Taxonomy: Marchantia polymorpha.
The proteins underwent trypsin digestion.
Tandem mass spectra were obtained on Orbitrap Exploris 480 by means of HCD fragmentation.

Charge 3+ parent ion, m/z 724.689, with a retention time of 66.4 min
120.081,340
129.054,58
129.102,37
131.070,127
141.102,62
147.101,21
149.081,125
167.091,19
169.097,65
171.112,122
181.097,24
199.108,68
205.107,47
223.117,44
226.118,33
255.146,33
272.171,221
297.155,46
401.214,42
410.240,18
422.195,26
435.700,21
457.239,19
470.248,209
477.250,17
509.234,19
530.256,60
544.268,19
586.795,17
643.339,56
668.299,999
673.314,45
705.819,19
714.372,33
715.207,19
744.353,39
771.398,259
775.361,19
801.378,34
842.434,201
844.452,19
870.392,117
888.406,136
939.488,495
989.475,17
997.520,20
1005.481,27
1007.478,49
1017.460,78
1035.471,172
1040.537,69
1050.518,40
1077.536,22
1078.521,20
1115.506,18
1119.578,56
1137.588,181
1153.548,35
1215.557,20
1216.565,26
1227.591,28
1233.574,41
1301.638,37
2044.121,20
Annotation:
y2 +PR: 272.171
y3 +E: 401.214
y4 +E: 530.256
y5 +L: 643.339
y6 +A: 714.372
y7 +G: 771.398
y8 +A: 842.434
y9 +P: 939.488
y9++: 470.248
y10 +T: 1040.537
y11 +P: 1137.588
b4: 457.239
b5 +S: 544.268
b6 +E: 673.314
b7 +A: 744.353
b8 +G: 801.378
b9 +S: 888.406
b10 +F: 1035.471
b12 +PT: 1233.574
y2-NH3: 255.146
y11-H2O: 1119.578
b9-H2O: 870.392
b9-H2O++: 435.700
b10-H2O: 1017.460
b10-H2O++: 509.234
b11-NH3: 1115.506
b12-H2O: 1215.557
a10: 1007.478
PA-CO internal: 141.102
PA internal: 169.097
PT-CO internal: 171.112
PT-H2O internal: 181.097
PT internal: 199.108
PAG internal: 226.118
PAGA internal: 297.155
PAGAL internal: 410.240
immonium F: 120.081
b12-H2O 13C: 1216.565
Best match: KEQASEAGSFPTPAGALEEPR, secure
Mods: none
Chemical formula: C93H146N26O34
Bond coverage: 16 of 20
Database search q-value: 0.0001
Observed mass: 2171.045 Da
Residues whose order the peaks leave open: K1-A4, P20-R21